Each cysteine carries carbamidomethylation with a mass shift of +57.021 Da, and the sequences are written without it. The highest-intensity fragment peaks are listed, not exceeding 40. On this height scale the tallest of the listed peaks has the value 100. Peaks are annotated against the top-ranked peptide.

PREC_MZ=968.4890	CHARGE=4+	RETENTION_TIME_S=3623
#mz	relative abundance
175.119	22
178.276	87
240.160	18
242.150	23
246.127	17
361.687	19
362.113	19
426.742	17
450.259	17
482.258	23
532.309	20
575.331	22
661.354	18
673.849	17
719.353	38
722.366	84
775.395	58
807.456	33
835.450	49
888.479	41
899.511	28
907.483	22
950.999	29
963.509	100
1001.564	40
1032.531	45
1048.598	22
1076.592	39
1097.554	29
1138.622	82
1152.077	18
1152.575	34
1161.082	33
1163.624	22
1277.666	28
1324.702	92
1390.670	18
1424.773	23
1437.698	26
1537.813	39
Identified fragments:
532.309 → y5
661.354 → y6
775.395 → y7
888.479 → y8
1001.564 → y9
1138.622 → y10
1324.702 → y11
1537.813 → y13
907.483 → y15²⁺
950.999 → y16²⁺
1032.531 → y17²⁺
1161.082 → y19²⁺
575.331 → b5
722.366 → b6
361.687 → b6²⁺
835.450 → b7
963.509 → b8
482.258 → b8²⁺
1076.592 → b9
1163.624 → b10
1277.666 → b11
1437.698 → b12
719.353 → b12²⁺
1152.077 → y19-H2O²⁺
1152.575 → y19-NH3²⁺
899.511 → b8-CH4SO
807.456 → a7
1048.598 → a9
242.150 → int. LQ
362.113 → int. SNC
Best match: LRGFTM[Oxidation]LQLSNCIQEYSYLNVWHLINEGNTLK
Est. probability: 99%
Modifications: oxidation on M6
Monoisotopic mass: 3869.9233 Da
Mass error: +0.9 ppm
Matched intensity: 81%
Bond coverage: 20 of 31
Organism: Saccharomyces cerevisiae
Neutral mass: 3869.927 Da
Residues the ladder does not order: L1-T5, Q14-E15, Y18-L19, N20-V21, G28-K32

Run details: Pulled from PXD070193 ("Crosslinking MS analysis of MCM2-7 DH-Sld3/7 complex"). Organism of origin: Saccharomyces cerevisiae. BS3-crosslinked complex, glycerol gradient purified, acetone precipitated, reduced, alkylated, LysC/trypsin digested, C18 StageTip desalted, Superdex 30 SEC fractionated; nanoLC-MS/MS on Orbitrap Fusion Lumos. The sample: run type: fraction series; material: purified MCM2-7 double hexamer-Sld3/Sld7 protein complex; treatment: BS3 crosslinking; dose: 5 mM BS3; extract: tryptic peptides, size exclusion enriched crosslinked peptides; fraction: SEC fraction 5. Cleavage enzyme: trypsin. The peptides were measured on Orbitrap Fusion Lumos.